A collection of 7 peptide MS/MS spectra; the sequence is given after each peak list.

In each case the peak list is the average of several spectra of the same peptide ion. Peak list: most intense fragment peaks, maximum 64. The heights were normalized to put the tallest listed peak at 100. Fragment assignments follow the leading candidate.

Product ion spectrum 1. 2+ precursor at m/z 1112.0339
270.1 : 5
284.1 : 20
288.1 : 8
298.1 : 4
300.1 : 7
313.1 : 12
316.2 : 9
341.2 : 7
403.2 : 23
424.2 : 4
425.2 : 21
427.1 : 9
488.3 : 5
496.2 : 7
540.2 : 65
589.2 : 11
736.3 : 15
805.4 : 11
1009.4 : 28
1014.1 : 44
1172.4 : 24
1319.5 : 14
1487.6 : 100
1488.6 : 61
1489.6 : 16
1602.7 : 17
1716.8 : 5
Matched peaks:
y3 +LDR	403.2
y5 +AD	589.2
y9	1009.4
y10 +Y	1172.4
y11 +F	1319.5
y13 +PA	1487.6
y14 +D	1602.7
y18²⁺	1014.1
b7	736.3
y7 or a8	805.4
y13+i	1488.6
Candidates, best first:
1) PVPDVLDPAFYGFSEADLDR	probable
Monoisotopic mass: 2222.0532 Da
Explained intensity: 63%
Order taken from the database: P1-V2, P3-L6, P8-A9, G12-E15, A16-D17, L18-R20

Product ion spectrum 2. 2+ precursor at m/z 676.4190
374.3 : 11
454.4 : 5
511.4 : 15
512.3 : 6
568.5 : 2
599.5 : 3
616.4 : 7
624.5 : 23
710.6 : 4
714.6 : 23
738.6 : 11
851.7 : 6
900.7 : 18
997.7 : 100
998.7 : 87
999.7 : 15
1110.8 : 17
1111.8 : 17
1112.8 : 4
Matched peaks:
y3 +LNK	374.3
y6 +VQL	714.6
y8 +SV	900.7
y9 +P	997.7
y10 +L	1110.8
a5	511.4
Candidates, best first:
1) QLLPSVVQLLNK	probable
Monoisotopic mass: 1350.8235 Da
Explained intensity: 49%
Order taken from the database: Q1-L2, S5-V6, V7-L9, L10-K12

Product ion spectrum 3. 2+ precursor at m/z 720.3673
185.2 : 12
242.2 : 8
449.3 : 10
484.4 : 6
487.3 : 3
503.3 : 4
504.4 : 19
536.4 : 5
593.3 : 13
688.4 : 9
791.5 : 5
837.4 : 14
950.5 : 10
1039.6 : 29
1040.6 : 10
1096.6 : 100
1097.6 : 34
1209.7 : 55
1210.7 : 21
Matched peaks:
y4	504.4
y9	1039.6
y10 +G	1096.6
y11 +I	1209.7
y2-H2O	242.2
y4-NH3	487.3
b7-NH3	791.5
a5	536.4
a8	837.4
y9+i	1040.6
y10+i	1097.6
y11+i	1210.7
Candidates, best first:
1) MVIGYDEGAIMIK	probable
Monoisotopic mass: 1438.7200 Da
Explained intensity: 83%
Order taken from the database: M1-V2, Y5-A9, I10-K13

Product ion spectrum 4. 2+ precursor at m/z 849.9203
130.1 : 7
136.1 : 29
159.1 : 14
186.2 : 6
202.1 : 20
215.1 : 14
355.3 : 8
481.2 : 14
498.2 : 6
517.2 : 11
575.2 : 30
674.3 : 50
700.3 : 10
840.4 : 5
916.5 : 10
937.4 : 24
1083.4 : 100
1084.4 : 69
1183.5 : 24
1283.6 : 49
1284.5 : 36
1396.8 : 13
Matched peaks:
y5	575.2
y6 +V	674.3
y9 +FFD	1083.4
y11 +TV	1283.6
y12 +L	1396.8
b5	517.2
a11	1183.5
y9+i	1084.4
y11+i	1284.5
Candidates, best first:
1) NTSLTVFFDVSPSER	probable
Monoisotopic mass: 1697.8261 Da
Explained intensity: 70%
Order taken from the database: N1-S3, F7-D9, S11-R15

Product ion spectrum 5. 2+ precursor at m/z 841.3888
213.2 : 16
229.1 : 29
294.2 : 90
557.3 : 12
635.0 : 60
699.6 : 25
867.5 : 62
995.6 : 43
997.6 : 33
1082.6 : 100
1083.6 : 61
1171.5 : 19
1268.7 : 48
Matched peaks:
y2 +FK	294.2
y7	867.5
y8 +K	995.6
y9 +S	1082.6
y10 +W	1268.7
y10²⁺	635.0
y11²⁺ +E	699.6
b10-NH3	1171.5
y9+i	1083.6
Candidates, best first:
1) QGVEWSKDEEEAFK	probable
Monoisotopic mass: 1680.7631 Da
Explained intensity: 85%
Order taken from the database: Q1-V3, D8-A12, F13-K14

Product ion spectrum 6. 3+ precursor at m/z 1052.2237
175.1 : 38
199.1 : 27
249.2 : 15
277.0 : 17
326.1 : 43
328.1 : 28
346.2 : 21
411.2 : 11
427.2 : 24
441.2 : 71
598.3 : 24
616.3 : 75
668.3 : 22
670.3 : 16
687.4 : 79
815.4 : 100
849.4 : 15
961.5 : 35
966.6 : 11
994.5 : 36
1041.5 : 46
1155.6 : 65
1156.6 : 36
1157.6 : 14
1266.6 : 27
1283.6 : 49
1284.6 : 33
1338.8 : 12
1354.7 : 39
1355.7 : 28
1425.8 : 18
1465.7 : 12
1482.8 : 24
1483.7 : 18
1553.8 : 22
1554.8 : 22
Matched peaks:
y1 +R	175.1
y6	616.3
y7 +A	687.4
y8 +Q	815.4
y10 +LI	1041.5
y11 +N	1155.6
y12 +Q	1283.6
y13 +A	1354.7
y14 +Q	1482.8
y15 +A	1553.8
b8	961.5
y3-NH3	328.1
y6-H2O	598.3
y7-NH3	670.3
y12-NH3	1266.6
y14-NH3	1465.7
b2-H2O	277.0
y11+i	1156.6
y12+i	1284.6
y13+i	1355.7
y14+i	1483.7
y15+i	1554.8
Candidates, best first:
1) MYPEVDLIGGNVVTIAQAQNLIQAGVDGLR	probable
Monoisotopic mass: 3153.6492 Da
Explained intensity: 71%
Order taken from the database: M1-I8, G9-I15, G25-L29

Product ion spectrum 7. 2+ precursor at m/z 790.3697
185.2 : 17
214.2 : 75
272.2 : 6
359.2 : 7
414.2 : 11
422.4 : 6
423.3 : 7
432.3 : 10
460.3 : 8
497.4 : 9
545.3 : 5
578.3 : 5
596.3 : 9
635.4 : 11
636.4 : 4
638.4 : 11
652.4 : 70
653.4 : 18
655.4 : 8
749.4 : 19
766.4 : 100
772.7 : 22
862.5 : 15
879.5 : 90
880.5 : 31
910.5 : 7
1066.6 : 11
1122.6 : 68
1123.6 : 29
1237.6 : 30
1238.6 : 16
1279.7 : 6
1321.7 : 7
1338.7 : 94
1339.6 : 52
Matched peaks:
y5	652.4
y6 +N	766.4
y7 +L	879.5
y9 +GW	1122.6
y10 +D	1237.6
y11 +T	1338.7
y4-NH3	578.3
y5-NH3	635.4
y6-NH3	749.4
y7-NH3	862.5
y11-NH3	1321.7
b5-H2O	497.4
b8-H2O	910.5
a2	214.2
y5-NH3+i	636.4
y5+i	653.4
y7+i	880.5
y9+i	1123.6
y10+i	1238.6
y11+i	1339.6
Candidates, best first:
1) QITDGWLNGPYC(+57.02)R	confident
Monoisotopic mass: 1578.7249 Da
Explained intensity: 84%
Order taken from the database: Q1-I2, G5-W6, G9-R13

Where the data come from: Organism: Zea mays. The spectra were recorded with HCD fragmentation. Fragment tolerance: 0.5 m/z.